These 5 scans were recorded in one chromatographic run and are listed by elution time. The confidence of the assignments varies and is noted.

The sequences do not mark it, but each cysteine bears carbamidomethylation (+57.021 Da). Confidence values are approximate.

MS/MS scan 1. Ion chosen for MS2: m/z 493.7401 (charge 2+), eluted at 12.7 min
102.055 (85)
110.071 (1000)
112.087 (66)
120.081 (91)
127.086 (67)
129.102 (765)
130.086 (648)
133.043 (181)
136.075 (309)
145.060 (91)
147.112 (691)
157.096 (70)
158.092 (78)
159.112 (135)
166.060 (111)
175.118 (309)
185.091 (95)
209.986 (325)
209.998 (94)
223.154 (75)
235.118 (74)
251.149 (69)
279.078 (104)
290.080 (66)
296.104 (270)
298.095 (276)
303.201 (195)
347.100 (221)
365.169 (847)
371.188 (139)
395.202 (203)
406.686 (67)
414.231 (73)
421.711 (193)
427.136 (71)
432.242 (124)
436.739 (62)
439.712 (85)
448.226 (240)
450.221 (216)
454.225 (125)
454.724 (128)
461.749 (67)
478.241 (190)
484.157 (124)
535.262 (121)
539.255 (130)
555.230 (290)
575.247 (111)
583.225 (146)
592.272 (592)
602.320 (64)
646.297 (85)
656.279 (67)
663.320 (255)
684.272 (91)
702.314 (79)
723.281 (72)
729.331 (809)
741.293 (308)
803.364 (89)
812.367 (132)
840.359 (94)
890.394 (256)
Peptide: SGIHCEGVK
Certainty: firm
Other possibilities: -
Bond coverage: 8 of 8
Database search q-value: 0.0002
Termini: one end was not made by the enzyme
Residues whose order the peaks leave open: none
What each peak is: y1 at 147.11, y3 at 303.20, y4 at 432.24, y5 at 592.27, y6 at 729.33, y6(2+) at 365.17, y7(2+) at 421.71, y8(2+) at 450.22, b2 at 145.06, b4 at 395.20, b5 at 555.23, b6 at 684.27, b7 at 741.29, b8 at 840.36, y1-18 at 129.10, y1-17 at 130.09, y4-18 at 414.23, y5-17 at 575.25, b7-18 at 723.28, a6 at 656.28, a8 at 812.37, internal GV at 157.10, internal IH-28 at 223.15, internal IH at 251.15, internal CE at 290.08, internal HC at 298.10, internal CEG at 347.10, internal HCE at 427.14, internal HCEG at 484.16, E immonium at 102.06, H immonium at 110.07, C(cam) immonium at 133.04

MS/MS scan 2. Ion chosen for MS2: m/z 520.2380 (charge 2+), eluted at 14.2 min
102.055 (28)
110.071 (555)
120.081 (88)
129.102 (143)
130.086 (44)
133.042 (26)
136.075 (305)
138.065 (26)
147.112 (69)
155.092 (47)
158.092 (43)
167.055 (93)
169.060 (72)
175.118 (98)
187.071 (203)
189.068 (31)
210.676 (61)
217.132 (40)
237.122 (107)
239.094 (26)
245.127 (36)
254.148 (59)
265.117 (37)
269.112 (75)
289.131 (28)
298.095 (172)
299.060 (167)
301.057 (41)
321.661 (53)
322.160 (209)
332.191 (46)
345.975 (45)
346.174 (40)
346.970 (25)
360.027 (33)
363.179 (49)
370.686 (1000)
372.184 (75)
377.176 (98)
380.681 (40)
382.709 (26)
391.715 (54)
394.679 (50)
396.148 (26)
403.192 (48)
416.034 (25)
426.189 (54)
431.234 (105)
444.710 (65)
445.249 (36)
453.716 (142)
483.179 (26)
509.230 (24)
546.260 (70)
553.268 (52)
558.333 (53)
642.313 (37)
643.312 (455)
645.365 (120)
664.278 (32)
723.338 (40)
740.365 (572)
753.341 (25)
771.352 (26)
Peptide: not identified

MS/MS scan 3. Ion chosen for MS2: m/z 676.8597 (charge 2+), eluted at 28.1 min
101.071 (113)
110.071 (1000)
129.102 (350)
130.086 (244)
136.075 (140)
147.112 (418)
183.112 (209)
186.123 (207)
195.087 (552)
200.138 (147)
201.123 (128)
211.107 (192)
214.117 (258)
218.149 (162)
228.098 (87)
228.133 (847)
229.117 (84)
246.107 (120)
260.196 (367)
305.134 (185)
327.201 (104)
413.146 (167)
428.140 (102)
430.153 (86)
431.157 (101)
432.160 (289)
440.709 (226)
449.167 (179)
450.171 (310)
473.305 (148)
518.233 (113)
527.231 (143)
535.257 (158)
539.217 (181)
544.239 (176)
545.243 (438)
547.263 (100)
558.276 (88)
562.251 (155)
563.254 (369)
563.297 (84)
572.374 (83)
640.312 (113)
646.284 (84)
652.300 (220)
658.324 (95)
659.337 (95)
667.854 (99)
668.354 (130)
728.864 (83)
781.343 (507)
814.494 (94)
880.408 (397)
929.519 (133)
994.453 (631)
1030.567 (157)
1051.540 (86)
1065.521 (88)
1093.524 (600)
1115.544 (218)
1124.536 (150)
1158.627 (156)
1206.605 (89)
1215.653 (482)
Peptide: HGQTDVE[Methyl]VNVIK
Certainty: fair
Other possibilities: HGQTD[Methyl]VEVNVIK (speculative)
Localization is not certain.
What each peak is for the first candidate: y1 at 147.11, y2 at 260.20, y4 at 473.31, y5 at 572.37, y7 at 814.49, y8 at 929.52, y9 at 1030.57, y10 at 1158.63, y11 at 1215.65, b2 at 195.09, b5 at 539.22, b7 at 781.34, b8 at 880.41, b8(2+) at 440.71, b9 at 994.45, b10 at 1093.52, b10(2+) at 547.26, b11 at 1206.61, y1-18 at 129.10, y1-17 at 130.09, b3-18 at 305.13, a10 at 1065.52, precursor-18(2+) at 667.85, internal VN-28 at 186.12, internal VN at 214.12, internal NVI at 327.20, Q immonium at 101.07, H immonium at 110.07, precursor-18(2+) M+1 at 668.35

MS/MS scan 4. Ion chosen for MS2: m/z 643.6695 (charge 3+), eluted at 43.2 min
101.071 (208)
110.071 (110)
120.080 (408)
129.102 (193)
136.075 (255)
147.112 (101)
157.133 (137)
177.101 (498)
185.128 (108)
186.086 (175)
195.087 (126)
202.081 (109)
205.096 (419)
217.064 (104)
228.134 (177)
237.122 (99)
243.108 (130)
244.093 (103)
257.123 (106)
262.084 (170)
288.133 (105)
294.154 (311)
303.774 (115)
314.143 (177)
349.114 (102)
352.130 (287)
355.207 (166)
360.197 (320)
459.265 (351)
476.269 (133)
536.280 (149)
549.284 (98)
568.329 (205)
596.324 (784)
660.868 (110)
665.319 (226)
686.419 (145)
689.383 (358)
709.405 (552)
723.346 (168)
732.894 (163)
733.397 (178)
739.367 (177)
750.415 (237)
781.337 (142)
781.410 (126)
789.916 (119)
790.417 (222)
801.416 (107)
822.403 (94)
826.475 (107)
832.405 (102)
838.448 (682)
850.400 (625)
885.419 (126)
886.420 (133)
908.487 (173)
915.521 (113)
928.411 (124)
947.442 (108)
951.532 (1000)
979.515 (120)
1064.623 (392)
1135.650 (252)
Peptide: GHVIEEGQVAGTPM[Oxidation]FLVK via the M+1 peak
Certainty: good
Other possibilities: GHVIEEGQVAGTP[Oxidation]MFLVK via the M+1 peak (speculative)
Localization is not certain.
Bond coverage: 9 of 17
Residues whose order the peaks leave open: G1-H2, I4-E5, G7-Q8, G11-T12, P13-V17
What each peak is for the first candidate: y1 at 147.11, y6 at 750.42, y8 at 908.49, y9 at 979.52, b2 at 195.09, b3 at 294.15, b5 at 536.28, b6 at 665.32, b8 at 850.40, y1-18 at 129.10, y6-64 at 686.42, y6-17 at 733.40, y9-64 at 915.52, a8 at 822.40, internal VAG at 228.13, Q immonium at 101.07, H immonium at 110.07, F immonium at 120.08

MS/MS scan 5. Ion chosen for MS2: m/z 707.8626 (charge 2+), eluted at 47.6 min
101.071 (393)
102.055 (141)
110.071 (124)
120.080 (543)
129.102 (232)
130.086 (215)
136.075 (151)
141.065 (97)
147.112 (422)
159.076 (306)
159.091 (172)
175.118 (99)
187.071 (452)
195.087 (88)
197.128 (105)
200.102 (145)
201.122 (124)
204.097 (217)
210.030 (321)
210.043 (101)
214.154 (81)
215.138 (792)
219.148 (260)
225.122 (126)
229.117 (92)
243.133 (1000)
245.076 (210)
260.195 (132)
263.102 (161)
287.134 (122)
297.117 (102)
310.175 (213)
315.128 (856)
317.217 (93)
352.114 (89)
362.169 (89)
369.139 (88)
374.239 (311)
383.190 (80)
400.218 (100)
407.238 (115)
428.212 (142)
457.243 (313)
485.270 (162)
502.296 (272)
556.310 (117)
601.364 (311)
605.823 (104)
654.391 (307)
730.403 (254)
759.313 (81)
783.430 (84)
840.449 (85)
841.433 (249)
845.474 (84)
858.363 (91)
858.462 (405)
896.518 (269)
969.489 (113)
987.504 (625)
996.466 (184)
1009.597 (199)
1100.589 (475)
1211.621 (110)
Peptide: N[Deamidated]AQLEQEVQNLK
Certainty: firm
Other possibilities: -
Bond coverage: 10 of 11
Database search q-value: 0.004
Residues whose order the peaks leave open: N1-A2
What each peak is: y1 at 147.11, y2 at 260.20, y3 at 374.24, y4 at 502.30, y5 at 601.36, y6 at 730.40, y7 at 858.46, y8 at 987.50, y9 at 1100.59, b2 at 187.07, b3 at 315.13, b4 at 428.21, y1-18 at 129.10, y1-17 at 130.09, y4-17 at 485.27, y7-18 at 840.45, y7-17 at 841.43, y8-18 at 969.49, y10-17 at 1211.62, y10-18(2+) at 605.82, b3-18 at 297.12, a2 at 159.08, a3 at 287.13, a4 at 400.22, internal AQ at 200.10, internal EV-28 at 201.12, internal LE-28 at 215.14, internal LE-18 at 225.12, internal EV at 229.12, internal LE at 243.13, Q immonium at 101.07, E immonium at 102.06

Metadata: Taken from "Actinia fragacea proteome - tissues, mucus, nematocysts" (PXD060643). Sample species: Actinia fragacea. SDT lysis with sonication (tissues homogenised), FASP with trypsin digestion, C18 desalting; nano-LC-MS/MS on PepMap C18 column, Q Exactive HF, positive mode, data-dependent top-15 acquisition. Proteolytic enzyme: trypsin. MS used: Q Exactive HF.